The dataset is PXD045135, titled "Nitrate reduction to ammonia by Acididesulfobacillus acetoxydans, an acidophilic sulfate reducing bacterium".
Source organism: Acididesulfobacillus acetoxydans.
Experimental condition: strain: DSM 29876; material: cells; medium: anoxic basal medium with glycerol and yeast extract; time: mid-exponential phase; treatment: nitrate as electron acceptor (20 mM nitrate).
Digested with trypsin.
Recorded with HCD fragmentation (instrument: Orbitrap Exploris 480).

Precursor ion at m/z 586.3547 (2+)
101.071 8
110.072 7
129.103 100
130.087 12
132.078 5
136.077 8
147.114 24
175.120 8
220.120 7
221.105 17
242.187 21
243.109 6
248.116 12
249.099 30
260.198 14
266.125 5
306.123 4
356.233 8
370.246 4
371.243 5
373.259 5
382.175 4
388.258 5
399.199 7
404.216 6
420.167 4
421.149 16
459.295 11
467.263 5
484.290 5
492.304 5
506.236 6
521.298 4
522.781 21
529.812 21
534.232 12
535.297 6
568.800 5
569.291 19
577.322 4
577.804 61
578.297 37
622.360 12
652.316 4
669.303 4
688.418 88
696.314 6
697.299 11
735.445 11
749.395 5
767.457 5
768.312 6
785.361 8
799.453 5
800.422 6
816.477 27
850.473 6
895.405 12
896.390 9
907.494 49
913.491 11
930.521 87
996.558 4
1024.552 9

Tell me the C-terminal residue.
R = arginine.

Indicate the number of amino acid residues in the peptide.
Number of residues: 10.

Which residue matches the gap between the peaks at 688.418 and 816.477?
The residue mass of glutamine (Q) is 128.059, which matches the gap of 128.059.

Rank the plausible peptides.
#1 LKNQPVAVFR, almost certain, 99%

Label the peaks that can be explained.
101.07 = imm Q | 175.12 = y1 | 242.19 = b2 | 356.23 = b3 | 467.26 = b4-17 | 484.29 = b4 | 521.30 = y9-17(2+) | 529.81 = y9(2+) | 688.42 = y6 | 799.45 = y7-17 | 816.48 = y7 | 913.49 = y8-17 | 930.52 = y8
Likely also present: QHGDLYAQLK [z=2] - 147.11 = y1 | 260.20 = y2 | 266.13 = b2 | 388.26 = y3 | 459.30 = y4 | 622.36 = y5 | 735.45 = y6 | 785.36 = b7 | 850.47 = y7 | 907.49 = y8